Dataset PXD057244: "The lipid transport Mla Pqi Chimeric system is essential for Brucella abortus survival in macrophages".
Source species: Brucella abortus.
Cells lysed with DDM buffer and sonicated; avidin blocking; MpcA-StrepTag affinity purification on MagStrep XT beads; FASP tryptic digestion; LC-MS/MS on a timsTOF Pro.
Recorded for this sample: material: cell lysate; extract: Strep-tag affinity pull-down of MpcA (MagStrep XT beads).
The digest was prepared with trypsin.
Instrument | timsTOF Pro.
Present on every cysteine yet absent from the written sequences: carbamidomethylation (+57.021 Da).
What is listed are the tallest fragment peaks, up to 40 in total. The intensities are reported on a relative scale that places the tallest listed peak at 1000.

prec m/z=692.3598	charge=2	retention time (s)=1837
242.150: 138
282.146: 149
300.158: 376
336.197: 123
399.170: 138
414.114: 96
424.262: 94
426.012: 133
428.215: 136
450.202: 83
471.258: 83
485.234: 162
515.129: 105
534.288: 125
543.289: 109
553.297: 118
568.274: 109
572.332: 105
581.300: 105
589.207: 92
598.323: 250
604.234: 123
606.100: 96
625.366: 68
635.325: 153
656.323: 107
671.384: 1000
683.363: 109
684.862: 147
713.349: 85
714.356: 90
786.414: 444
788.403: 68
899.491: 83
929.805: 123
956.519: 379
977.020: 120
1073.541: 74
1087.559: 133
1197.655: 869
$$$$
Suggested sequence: GEIQGIDPGAGLTR 0.90
Monoisotopic mass: 1382.7154 Da
Explained intensity: 64%
Order taken from the database: G1-E2, P8-R14
Ion assignments:
int(IQ): 242.150
b3-H2O+: 282.146
b3+: 300.158
y7++: 336.197
b4+: 428.215
b5+: 485.234
y11-NH3++: 534.288
b6-NH3+: 581.300
b6+: 598.323
y7+: 671.384
p-H2O++: 683.363
b7+: 713.349
y8+: 786.414
y9+: 899.491
y10+: 956.519
y12+: 1197.655